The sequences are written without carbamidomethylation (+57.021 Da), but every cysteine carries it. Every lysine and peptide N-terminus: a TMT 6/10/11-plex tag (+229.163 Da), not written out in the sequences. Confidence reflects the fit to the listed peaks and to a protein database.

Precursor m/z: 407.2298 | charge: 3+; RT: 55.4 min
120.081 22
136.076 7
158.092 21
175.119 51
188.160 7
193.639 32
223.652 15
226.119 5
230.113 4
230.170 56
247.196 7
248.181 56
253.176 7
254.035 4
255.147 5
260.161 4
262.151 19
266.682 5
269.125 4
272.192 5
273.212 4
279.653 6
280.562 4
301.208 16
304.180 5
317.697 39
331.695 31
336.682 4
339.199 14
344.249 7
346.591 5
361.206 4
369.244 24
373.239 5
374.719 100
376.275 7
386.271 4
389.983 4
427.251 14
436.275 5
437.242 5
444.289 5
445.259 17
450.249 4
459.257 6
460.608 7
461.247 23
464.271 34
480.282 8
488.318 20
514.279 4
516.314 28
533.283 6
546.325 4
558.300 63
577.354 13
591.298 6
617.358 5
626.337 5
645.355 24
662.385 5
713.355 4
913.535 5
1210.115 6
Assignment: RFEPGTQR (95%)
PTMs: only the fixed ones; Molecular formula: C50[13C]4H87N16[15N]O15; Precursor mass error: +0.3 ppm; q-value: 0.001; From protein: MOB kinase activator 3C (MOB3C, Q70IA8); Residues: 20-27; Taxon: Homo sapiens; Observed mass: 1218.668 Da
Labelled peaks:
175.119 → y1
461.247 → y4
558.300 → y5
279.653 → y5(2+)
386.271 → b1
193.639 → b1(2+)
662.385 → b3
331.695 → b3(2+)
459.257 → b6(2+)
158.092 → y1-NH3
516.314 → b2-NH3
645.355 → b3-NH3
450.249 → b6-H2O(2+)
514.279 → b7-H2O(2+)
120.081 → imm. F
230.170 → cleaved tag

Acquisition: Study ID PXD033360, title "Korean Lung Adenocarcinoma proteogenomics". Biological source: Homo sapiens. Digest: trypsin. Data were collected with HCD fragmentation on Q Exactive.